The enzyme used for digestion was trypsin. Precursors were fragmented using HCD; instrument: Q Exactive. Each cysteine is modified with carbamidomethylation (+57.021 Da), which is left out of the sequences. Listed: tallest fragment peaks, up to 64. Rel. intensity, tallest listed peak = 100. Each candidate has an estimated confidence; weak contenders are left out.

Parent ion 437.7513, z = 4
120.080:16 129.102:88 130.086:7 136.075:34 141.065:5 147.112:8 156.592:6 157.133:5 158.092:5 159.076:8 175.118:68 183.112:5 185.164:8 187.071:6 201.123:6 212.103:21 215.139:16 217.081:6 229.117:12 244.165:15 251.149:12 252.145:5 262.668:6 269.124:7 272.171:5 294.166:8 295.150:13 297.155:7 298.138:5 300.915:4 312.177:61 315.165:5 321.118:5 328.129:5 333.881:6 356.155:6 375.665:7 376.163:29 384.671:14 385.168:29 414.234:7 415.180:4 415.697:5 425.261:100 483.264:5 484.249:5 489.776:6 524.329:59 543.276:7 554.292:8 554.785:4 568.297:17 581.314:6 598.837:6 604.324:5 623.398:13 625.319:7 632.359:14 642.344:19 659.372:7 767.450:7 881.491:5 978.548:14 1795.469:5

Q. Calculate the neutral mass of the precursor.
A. It is 1746.976 Da, since (m/z − 1.00728) × 4 gives that value.

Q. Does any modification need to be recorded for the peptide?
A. No modifications to list.

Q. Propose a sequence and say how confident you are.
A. KGEVEVKPNGSVVIHR, 0.99

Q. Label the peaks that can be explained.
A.
m/z 156.592: y2++
m/z 158.092: y1-NH3+
m/z 159.076: internal GE-CO
m/z 175.118: y1+
m/z 187.071: internal GE
m/z 201.123: internal EV-CO
m/z 212.103: internal PN
m/z 229.117: internal EV
m/z 251.149: internal IH
m/z 262.668: y4++
m/z 269.124: internal PNG
m/z 294.166: y2-H2O+
m/z 295.150: y2-NH3+
m/z 297.155: b3-H2O+
m/z 298.138: b3-NH3+
m/z 312.177: y2+
m/z 315.165: b3+
m/z 356.155: internal PNGS
m/z 414.234: b4+
m/z 415.180: internal GEVE
m/z 425.261: y3+
m/z 489.776: y9++
m/z 524.329: y4+
m/z 543.276: b5+
m/z 554.292: b11-H2O++
m/z 554.785: b11-NH3++
m/z 623.398: y5+
m/z 625.319: b6-NH3+
m/z 642.344: b6+
m/z 659.372: y12-NH3++
m/z 767.450: y7+
m/z 881.491: y8+
m/z 978.548: y9+

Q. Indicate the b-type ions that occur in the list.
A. b3, b4, b5 and b6.

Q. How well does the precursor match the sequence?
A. The calculated m/z comes out at 437.7508, for an error of +1.2 ppm.

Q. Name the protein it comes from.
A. MAP-homologous protein 1 (MHP1, P43638), residues 471 to 486.

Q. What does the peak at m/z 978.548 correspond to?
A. m/z 978.548 corresponds to y9+, i.e. the last 9 residues (PNGSVVIHR), charge 1+.